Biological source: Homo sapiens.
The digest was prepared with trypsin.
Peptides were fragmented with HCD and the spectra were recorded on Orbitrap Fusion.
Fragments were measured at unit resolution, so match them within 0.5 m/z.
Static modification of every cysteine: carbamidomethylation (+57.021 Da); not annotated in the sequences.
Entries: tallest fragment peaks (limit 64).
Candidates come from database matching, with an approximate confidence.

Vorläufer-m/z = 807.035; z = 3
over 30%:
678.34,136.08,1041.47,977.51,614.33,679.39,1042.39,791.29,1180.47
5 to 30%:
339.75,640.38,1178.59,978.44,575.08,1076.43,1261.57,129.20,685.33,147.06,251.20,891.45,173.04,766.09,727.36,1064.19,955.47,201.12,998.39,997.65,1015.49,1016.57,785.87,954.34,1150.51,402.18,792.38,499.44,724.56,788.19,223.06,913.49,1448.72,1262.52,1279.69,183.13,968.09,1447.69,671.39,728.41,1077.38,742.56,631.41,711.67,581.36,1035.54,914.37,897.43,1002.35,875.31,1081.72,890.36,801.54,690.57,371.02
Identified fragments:
m/z 136.08: Y immonium
m/z 339.75: y6++
m/z 631.41: b12-H2O++
m/z 640.38: b12++
m/z 678.34: y6+
m/z 679.39: y6+ M+1
m/z 685.33: b6+
m/z 724.56: b14-H2O++
m/z 791.29: y7+
m/z 792.38: y7+ M+1
m/z 897.43: b9-NH3+
m/z 954.34: y8+
m/z 977.51: b18++
m/z 998.39: b10-NH3+
m/z 1015.49: b10+
m/z 1041.47: y9+
m/z 1042.39: y9+ M+1
m/z 1178.59: b11+
m/z 1261.57: b12-H2O+
m/z 1262.52: b12-H2O+ M+1
m/z 1279.69: b12+
m/z 1447.69: b14-H2O+
Assignment: ANIRDN(+0.98)GDGTYTVSYLPDM(+15.99)SGR (confidence 75%); else AN(+0.98)IRDNGDGTYTVSYLPDM(+15.99)SGR (confidence 15%)
The site of the modification is ambiguous.
Source protein: Filamin-C (FLNC, Q14315)
Position in protein: 1588-1609
Species: Homo sapiens